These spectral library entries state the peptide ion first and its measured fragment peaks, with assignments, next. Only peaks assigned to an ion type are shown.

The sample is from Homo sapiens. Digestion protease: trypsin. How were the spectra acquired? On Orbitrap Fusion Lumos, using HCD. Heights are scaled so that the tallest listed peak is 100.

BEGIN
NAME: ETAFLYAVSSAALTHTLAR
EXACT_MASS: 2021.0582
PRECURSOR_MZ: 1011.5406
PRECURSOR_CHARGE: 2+
| mz | rel. int. | annotation |
| ----- | ----- | ----- |
| 175.12 | 28 | y1 |
| 213.09 | 11 | b2-H2O |
| 284.13 | 24 | b3-H2O |
| 302.14 | 19 | b3 |
| 421.21 | 11 | a4 |
| 431.19 | 11 | b4-H2O |
| 449.21 | 14 | b4 |
| 544.28 | 11 | b5-H2O |
| 562.29 | 10 | b5 |
| 597.34 | 13 | y5 |
| 698.39 | 15 | y6 |
| 725.35 | 34 | b6 |
| 811.48 | 13 | y7 |
| 1040.59 | 33 | y10 |
| 1127.62 | 100 | y11 |
| 1226.69 | 54 | y12 |
| 1297.73 | 72 | y13 |
| 1460.79 | 66 | y14 |
| 1573.88 | 19 | y15 |
END
Estimated confidence: very high, 99%

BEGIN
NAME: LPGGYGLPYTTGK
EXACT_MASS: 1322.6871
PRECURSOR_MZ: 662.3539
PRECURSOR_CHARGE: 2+
| mz | rel. int. | annotation |
| ----- | ----- | ----- |
| 127.09 | 7 | PG-CO internal |
| 129.10 | 7 | y1-H2O |
| 130.09 | 4 | y1-NH3 |
| 136.08 | 7 | Y immonium |
| 147.11 | 6 | y1 |
| 155.08 | 17 | PG internal |
| 183.15 | 17 | a2 |
| 186.12 | 4 | y2-H2O |
| 204.14 | 18 | y2 |
| 211.15 | 9 | b2 |
| 212.10 | 23 | PGG internal |
| 233.13 | 4 | PY-CO internal |
| 261.13 | 5 | PY internal |
| 268.17 | 4 | b3 |
| 278.12 | 3 | GGY internal |
| 305.18 | 19 | y3 |
| 325.19 | 4 | b4 |
| 335.14 | 4 | GGYG internal |
| 344.16 | 6 | PYT-H2O internal |
| 362.17 | 6 | PYT internal |
| 375.17 | 13 | PGGY internal |
| 406.23 | 22 | y4 |
| 432.19 | 11 | PGGYG internal |
| 463.22 | 4 | PYTT internal |
| 517.28 | 26 | a6 |
| 520.25 | 3 | PYTTG internal |
| 527.26 | 3 | b6-H2O |
| 545.28 | 25 | b6 |
| 569.30 | 6 | y5 |
| 596.81 | 4 | y12-H2O 2+ |
| 597.31 | 4 | y12-H2O 2+ isotope |
| 605.81 | 48 | y12 2+ |
| 648.34 | 9 | y6-H2O |
| 658.36 | 7 | b7 |
| 666.35 | 100 | y6 |
| 779.43 | 9 | y7 |
| 836.45 | 29 | y8 |
| 999.52 | 9 | y9 |
| 1000.52 | 10 | y9 isotope |
| 1056.54 | 14 | y10 |
| 1095.55 | 3 | y11-H2O |
| 1113.56 | 44 | y11 |
| 1210.61 | 7 | y12 |
END
Estimated confidence: very high, 99%